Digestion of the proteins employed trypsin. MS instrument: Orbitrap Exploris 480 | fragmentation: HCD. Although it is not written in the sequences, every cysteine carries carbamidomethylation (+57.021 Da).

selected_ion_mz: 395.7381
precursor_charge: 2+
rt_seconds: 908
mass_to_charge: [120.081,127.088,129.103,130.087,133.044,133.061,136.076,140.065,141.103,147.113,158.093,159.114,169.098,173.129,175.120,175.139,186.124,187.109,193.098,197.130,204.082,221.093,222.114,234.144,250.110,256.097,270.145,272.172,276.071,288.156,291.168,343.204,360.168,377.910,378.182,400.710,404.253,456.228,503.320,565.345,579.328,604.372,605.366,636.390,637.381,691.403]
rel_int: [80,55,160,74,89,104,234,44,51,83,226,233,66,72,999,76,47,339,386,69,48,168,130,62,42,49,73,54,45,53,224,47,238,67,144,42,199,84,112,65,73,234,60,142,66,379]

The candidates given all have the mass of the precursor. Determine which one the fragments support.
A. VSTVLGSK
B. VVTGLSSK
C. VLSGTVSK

A, which is VSTVLGSK.

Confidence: 99%
Labelled peaks:
mz,ion
129.10,y1-H2O
130.09,y1-NH3
147.11,y1
159.11,a2
169.10,b2-H2O
187.11,b2
234.14,y2
270.15,b3-H2O
288.16,b3
291.17,y3
404.25,y4
503.32,y5
604.37,y6
691.40,y7